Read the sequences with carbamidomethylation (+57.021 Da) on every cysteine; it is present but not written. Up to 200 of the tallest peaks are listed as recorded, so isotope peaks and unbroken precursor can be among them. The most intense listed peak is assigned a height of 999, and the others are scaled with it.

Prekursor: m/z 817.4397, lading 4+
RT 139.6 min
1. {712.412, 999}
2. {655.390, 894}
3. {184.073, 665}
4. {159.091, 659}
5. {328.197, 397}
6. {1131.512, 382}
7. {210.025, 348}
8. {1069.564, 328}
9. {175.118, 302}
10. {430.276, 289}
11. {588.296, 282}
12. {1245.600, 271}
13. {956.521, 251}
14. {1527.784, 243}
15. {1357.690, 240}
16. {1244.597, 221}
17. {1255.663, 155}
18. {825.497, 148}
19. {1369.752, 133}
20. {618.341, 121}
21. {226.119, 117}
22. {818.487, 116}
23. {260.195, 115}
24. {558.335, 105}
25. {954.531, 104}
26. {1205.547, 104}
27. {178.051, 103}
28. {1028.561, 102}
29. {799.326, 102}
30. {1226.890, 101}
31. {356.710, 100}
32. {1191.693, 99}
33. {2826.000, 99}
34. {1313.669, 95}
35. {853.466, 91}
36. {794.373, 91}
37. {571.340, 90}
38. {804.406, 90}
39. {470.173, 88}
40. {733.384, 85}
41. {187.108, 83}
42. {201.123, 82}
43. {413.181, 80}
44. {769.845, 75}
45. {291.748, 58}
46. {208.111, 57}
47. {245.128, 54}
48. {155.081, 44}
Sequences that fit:
- VDWTDAERSAILGLWGKISVDEIGPQALAR | 90%
Mods: none
Error: +6.2 ppm
Bond coverage: 14 of 29
Precursor neutral mass: 3265.730 Da
Residues the ladder does not order: V1-A10, W15-I18, S19-V20, A27-A29
Identified fragments:
155.081  int(GP)
159.091  Imm-W
175.118  y1
187.108  a2
201.123  int(IS)
226.119  int(PQ)
328.197  y6++
356.710  y7++
430.276  y4
558.335  y5
618.341  y17+++
655.390  y6
712.412  y7
733.384  b20+++
799.326  b7-H2O
825.497  y8
954.531  y9
1069.564  y10
1131.512  b10
1244.597  b11
1245.600  b11 isotope
1255.663  y12
1357.690  b12
1527.784  b14

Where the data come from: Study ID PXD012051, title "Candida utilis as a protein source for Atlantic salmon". The sample originates from Salmo salar. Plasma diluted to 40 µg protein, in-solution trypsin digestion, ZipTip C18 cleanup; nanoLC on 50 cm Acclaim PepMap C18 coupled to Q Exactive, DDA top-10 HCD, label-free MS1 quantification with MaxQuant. Sample details: material: blood plasma. The proteins were cleaved with trypsin. The mass spectrometer was Q Exactive.